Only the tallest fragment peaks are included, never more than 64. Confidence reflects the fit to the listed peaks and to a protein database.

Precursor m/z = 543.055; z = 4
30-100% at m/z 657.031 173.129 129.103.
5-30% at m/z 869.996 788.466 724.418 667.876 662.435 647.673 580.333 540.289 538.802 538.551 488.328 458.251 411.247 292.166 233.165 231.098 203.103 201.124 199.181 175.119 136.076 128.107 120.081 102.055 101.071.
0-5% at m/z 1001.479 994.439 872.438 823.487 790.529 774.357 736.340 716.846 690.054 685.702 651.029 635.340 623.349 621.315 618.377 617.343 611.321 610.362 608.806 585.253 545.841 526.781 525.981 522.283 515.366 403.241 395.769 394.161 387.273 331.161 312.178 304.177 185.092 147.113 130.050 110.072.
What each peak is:
ion	m/z
a2	173.129
y16^3	657.031
immonium Y	136.076
b2	201.124
y12^2	724.418
y14^3	580.333
y8^2	488.328
int(TE)	231.098
y1	175.119
y14^2	869.996
int(TE-CO)	203.103
y11^2	667.876
immonium E	102.055
immonium F	120.081
y13^2	788.466
y5	662.435
int(YK)	292.166
precursor-H2O^4	538.551
precursor-NH3^4	538.802
y10^2	610.362
y9^2	545.841
y6^2	395.769
y4	515.366
y15^3	623.349
y13^3	525.981
y6	790.529
y17^3	690.054
y3	387.273
int(TEY)	394.161
Possible identities:
- TVTEYKIDEDGKKFKIVR (confidence 0.99)
Modifications: none
Calculated monoisotopic mass: 2168.1841 Da
Cleavages seen: 15 of 17
Species: Homo sapiens
Observed mass: 2168.191 Da
Residues the ladder does not order: G11-K12, I16-V17

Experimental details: The material is from Homo sapiens. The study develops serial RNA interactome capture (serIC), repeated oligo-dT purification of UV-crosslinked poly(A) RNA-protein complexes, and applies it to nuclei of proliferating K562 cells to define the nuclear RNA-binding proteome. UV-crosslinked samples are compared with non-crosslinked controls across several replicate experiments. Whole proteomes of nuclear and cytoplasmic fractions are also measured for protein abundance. Sample conditions: strain: K562; material: cytoplasmic fraction; extract: total protein; method: nanoLC-MS/MS Q Exactive Plus, data-dependent; fraction: unfractionated. The protein sample was treated with trypsin for digestion. Fragmentation was done with HCD.